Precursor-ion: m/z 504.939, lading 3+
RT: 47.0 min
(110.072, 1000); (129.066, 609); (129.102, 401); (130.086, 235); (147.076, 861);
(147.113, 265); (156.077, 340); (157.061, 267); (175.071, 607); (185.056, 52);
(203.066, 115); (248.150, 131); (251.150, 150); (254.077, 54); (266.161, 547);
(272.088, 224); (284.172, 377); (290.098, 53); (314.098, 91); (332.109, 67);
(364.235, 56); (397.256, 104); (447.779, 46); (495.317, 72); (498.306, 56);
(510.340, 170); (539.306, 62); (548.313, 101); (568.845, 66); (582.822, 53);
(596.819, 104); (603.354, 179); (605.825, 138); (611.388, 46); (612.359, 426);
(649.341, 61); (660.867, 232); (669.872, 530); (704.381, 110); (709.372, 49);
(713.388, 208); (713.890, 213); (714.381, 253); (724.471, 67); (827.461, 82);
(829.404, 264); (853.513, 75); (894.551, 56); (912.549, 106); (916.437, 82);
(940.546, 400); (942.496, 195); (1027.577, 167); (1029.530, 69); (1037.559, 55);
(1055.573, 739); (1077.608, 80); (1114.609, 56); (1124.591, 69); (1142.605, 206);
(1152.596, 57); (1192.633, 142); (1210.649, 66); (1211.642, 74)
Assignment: SSDSELLRDILHK
Reliability: 99%
Could also be: none in contention
Chemical formula: C64H109N19O23; Backbone bonds with an ion: 9 of 12; Neutral mass: 1511.795 Da; Order not shown by the fragments: E5-L6, L7-D9
Ion assignments:
(110.072, 1000) "imm H"; (129.066, 609) "?"; (129.102, 401) "y(1)-H2O"; (130.086, 235) "y(1)-NH3"; (147.076, 861) "a(2)";
(147.113, 265) "y(1)"; (156.077, 340) "?"; (157.061, 267) "b(2)-H2O"; (175.071, 607) "b(2)"; (185.056, 52) "internal SD-H2O";
(203.066, 115) "internal SD"; (248.150, 131) "?"; (251.150, 150) "internal LH"; (254.077, 54) "?"; (266.161, 547) "y(2)-H2O";
(272.088, 224) "b(3)-H2O"; (284.172, 377) "y(2)"; (290.098, 53) "b(3)"; (314.098, 91) "internal DSE-H2O"; (332.109, 67) "internal DSE";
(364.235, 56) "internal ILH"; (397.256, 104) "y(3)"; (447.779, 46) "y(7)++"; (495.317, 72) "y(8)-H2O++"; (498.306, 56) "internal LLRD";
(510.340, 170) "y(4)"; (539.306, 62) "?"; (548.313, 101) "?"; (568.845, 66) "y(9)++"; (582.822, 53) "?";
(596.819, 104) "?"; (603.354, 179) "y(10)-H2O++"; (605.825, 138) "?"; (611.388, 46) "?"; (612.359, 426) "y(10)++";
(649.341, 61) "?"; (660.867, 232) "y(11)-H2O++"; (669.872, 530) "y(11)++"; (704.381, 110) "y(12)-H2O++"; (709.372, 49) "?";
(713.388, 208) "y(12)++"; (713.890, 213) "y(12)++ M+1"; (714.381, 253) "?"; (724.471, 67) "?"; (827.461, 82) "?";
(829.404, 264) "?"; (853.513, 75) "?"; (894.551, 56) "y(7)"; (912.549, 106) "?"; (916.437, 82) "?";
(940.546, 400) "?"; (942.496, 195) "?"; (1027.577, 167) "?"; (1029.530, 69) "?"; (1037.559, 55) "?";
(1055.573, 739) "?"; (1077.608, 80) "?"; (1114.609, 56) "?"; (1124.591, 69) "?"; (1142.605, 206) "?";
(1152.596, 57) "?"; (1192.633, 142) "?"; (1210.649, 66) "?"; (1211.642, 74) "?"

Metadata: Organism of origin: Homo sapiens. Peptide fragmentation: HCD.